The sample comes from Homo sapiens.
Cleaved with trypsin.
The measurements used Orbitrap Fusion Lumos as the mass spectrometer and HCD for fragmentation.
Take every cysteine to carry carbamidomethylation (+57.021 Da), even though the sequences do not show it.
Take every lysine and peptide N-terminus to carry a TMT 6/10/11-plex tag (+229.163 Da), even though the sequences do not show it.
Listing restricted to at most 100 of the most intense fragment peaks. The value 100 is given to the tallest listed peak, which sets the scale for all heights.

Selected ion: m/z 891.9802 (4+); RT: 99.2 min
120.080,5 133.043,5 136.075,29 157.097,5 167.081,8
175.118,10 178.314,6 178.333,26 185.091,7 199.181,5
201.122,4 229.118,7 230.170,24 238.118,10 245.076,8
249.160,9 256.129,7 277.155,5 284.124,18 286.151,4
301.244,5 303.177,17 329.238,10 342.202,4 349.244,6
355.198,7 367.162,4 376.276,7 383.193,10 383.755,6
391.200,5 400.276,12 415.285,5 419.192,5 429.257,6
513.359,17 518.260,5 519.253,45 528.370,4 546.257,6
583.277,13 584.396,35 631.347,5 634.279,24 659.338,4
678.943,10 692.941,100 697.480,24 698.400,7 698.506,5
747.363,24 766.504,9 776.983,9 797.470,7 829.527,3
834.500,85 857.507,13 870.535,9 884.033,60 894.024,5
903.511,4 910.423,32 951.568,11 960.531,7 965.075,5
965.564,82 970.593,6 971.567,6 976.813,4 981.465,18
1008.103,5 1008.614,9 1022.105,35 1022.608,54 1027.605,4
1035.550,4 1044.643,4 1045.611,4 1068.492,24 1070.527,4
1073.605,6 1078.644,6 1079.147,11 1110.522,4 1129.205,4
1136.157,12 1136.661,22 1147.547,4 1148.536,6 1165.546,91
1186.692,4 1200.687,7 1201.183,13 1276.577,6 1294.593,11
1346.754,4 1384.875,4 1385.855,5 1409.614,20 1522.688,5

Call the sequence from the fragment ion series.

At charge 4+, a precursor m/z of 891.9802 gives a neutral mass of 3563.892 Da.

y series, C-terminal end first, starting from the mass of water plus a proton (19.018):
y1 175.118: +156.100 = R
y2 303.177: +128.059 = Q
y4 519.253: +216.076 = a gap (could be D + T, or E + S, in either order)
y5 634.279: +115.026 = D
y6 747.363: +113.084 = L/I
y7 910.423: +163.060 = Y
y8 981.465: +71.042 = A
y9 1068.492: +87.027 = S
y10 1165.546: +97.054 = P
y11 1294.593: +129.047 = E
y12 1409.614: +115.021 = D
y13 1522.688: +113.074 = L/I
The gap from the last y ion to the whole peptide (MH+) is 2042.21, which corresponds to residues not identified by this step

b ladder, starting at 1.007 for a proton, read from the N-terminus:
b1 329.238: +328.231 = V with the terminal +229.16
b2 400.276: +71.038 = A
b3 513.359: +113.083 = L/I
b4 584.396: +71.037 = A
b5 697.480: +113.084 = L/I
b6 857.507: +160.027 = C(+57.02)
b7 970.593: +113.086 = L/I
b9 1384.875: +414.282 = a gap (could be G + K(+229.16), in either order)

Joining the ladders at b 1384.875 and y 1522.688: 658.34 = residues not identified by this step

So far the sequence reads VALALCL{414.282}{658.34}LDEPSAYLD{216.076}QR, with masses in place of the unread parts. Read L as L or I.

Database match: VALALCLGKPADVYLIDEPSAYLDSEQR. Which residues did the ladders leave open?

GK(tmt) accounts for the 414.282 gap (calc. 414.279).
PADVYL accounts for the 658.34 gap (calc. 658.333).
SE accounts for the 216.076 gap (calc. 216.075).
The peptide's calculated mass is 3563.895 Da.

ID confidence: confident, 99%
Labelled peaks: {"133.043": "imm(C(cam))", "136.075": "imm(Y)", "157.097": "int(PS-CO)", "167.081": "int(PS-H2O)", "175.118": "y1", "185.091": "int(PS)", "201.122": "int(ID-CO)", "229.118": "int(ID)", "230.170": "whole tag", "238.118": "int(PSA-H2O)", "245.076": "int(DE)", "249.160": "int(YL-CO)", "256.129": "int(PSA)", "277.155": "int(YL)", "284.124": "int(PAD)", "286.151": "y2-NH3", "301.244": "a1", "303.177": "y2", "329.238": "b1", "342.202": "int(LID)", "383.193": "int(PADV)", "400.276": "b2", "415.285": "int(GK)", "419.192": "int(PSAY)", "513.359": "b3", "519.253": "y4", "528.370": "int(LGK)", "546.257": "int(PADVY)", "583.277": "y10^2", "584.396": "b4", "634.279": "y5", "659.338": "int(PADVYL)", "692.941": "b9^2", "697.480": "b5", "747.363": "y6", "776.983": "b11^2", "834.500": "b12^2", "857.507": "b6", "884.033": "b13^2", "910.423": "y7", "965.564": "b14^2", "970.593": "b7", "981.465": "y8", "1022.105": "b15^2", "1022.608": "b15^2 isotope", "1068.492": "y9", "1078.644": "b16^2", "1079.147": "b16^2 isotope", "1136.157": "b17^2", "1136.661": "b17^2 isotope", "1147.547": "y10-H2O", "1165.546": "y10", "1200.687": "b18^2", "1201.183": "b18^2 isotope", "1276.577": "y11-H2O", "1294.593": "y11", "1384.875": "b9", "1409.614": "y12", "1522.688": "y13"}